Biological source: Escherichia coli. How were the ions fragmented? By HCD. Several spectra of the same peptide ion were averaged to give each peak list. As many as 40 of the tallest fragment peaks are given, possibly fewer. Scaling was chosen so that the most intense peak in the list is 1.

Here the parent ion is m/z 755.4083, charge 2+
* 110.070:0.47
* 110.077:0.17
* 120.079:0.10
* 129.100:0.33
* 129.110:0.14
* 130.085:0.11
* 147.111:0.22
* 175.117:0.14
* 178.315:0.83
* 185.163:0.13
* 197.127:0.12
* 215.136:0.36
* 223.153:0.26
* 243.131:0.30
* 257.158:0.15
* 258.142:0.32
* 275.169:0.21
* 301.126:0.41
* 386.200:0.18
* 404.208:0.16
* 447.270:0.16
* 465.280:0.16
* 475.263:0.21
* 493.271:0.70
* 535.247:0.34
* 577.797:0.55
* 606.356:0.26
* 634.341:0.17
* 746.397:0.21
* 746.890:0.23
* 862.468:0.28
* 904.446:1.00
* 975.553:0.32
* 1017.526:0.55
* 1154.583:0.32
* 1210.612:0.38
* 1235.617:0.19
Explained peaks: y1 +K 147.111, y2 +Q 275.169, y3 +E 404.208, y4 +M 535.247, y8 904.446, y9 +I 1017.526, y10 +H 1154.583, y10++ 577.797, y11++ +I 634.341, b2 +EI 243.131, b4 +IH 493.271, b5 +I 606.356, b8 +GQA 862.468, b9 +I 975.553, b11 +ME 1235.617, y1-H2O 129.100, y1-NH3 130.085, y2-H2O 257.158, y2-NH3 258.142, y3-H2O 386.200, b4-H2O 475.263, a2 215.136, a4 465.280, precursor-H2O++ 746.397, precursor-NH3++ 746.890, imm. H 110.070
Interpretation: EIIHIGQAIMEQK (confidence 99%)
Theoretical neutral mass: 1508.8021 Da
Matched intensity: 75%
Protein match: Soluble pyridine nucleotide transhydrogenase (sthA, P27306)
Position in protein: 419-431
Taxon: Escherichia coli